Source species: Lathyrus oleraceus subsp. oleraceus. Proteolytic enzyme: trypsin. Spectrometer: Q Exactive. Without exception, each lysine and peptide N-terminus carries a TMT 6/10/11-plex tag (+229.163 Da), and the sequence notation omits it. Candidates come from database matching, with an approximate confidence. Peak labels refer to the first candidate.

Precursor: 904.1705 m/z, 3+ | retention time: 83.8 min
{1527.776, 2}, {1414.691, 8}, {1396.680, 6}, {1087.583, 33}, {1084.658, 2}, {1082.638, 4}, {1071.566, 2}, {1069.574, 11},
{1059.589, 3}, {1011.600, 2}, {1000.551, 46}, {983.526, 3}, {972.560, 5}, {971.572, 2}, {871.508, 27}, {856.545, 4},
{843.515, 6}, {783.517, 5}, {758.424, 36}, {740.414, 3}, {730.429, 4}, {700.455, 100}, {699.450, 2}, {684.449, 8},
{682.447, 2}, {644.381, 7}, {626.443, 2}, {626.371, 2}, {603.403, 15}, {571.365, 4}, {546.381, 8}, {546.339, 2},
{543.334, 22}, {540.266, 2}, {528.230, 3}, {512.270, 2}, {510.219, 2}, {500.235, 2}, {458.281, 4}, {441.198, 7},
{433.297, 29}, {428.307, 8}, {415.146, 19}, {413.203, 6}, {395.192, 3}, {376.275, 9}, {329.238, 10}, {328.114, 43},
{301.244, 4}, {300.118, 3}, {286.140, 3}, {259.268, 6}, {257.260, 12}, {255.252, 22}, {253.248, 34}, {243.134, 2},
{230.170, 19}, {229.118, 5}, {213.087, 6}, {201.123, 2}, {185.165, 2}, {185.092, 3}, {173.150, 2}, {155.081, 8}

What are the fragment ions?
376.28 (y1 +K), 433.30 (y2 +G), 546.38 (y3 +I), 603.40 (y4 +G), 700.46 (y5 +P), 856.55 (y7 +GV), 971.57 (y8 +D), 1084.66 (y9 +L), 329.24 (b1 +V), 428.31 (b2 +V), 543.33 (b3 +D), 644.38 (b4 +T), 758.42 (b5 +N), 871.51 (b6 +L), 1000.55 (b7 +E), 1087.58 (b8 +S), 1414.69 (b11 +PDD), 1527.78 (b12 +L), 626.37 (b4-H2O), 740.41 (b5-H2O), 983.53 (b7-NH3), 1069.57 (b8-H2O), 1396.68 (b11-H2O), 301.24 (a1), 730.43 (a5), 843.52 (a6), 972.56 (a7), 1059.59 (a8), 155.08 (internal-PG), 185.09 (internal-SP), 201.12 (internal-DL-CO), 213.09 (internal-PD), 229.12 (internal-DL), 243.13 (internal-LE), 286.14 (internal-LDG), 300.12 (internal-SPD), 328.11 (internal-PDD), 415.15 (internal-SPDD), 441.20 (internal-PDDL), 540.27 (internal-PDDLV), 230.17 (intact tag)

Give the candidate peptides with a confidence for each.
VVDTNLESPDDLVLDGVPGIGK [very high]

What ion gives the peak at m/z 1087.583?
Identity of m/z 1087.583: b8 - the first 8 residues (VVDTNLES), charge 1+.

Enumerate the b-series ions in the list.
b1, b2, b3, b4, b5, b6, b7, b8, b11 and b12.

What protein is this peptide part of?
isoamylase (KIW84_051671, A0A9D4WN97, Pisum sativum), residues 748 to 769 (shared; other genes: 2).

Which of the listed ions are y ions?
y1, y2, y3, y4, y5, y7, y8 and y9.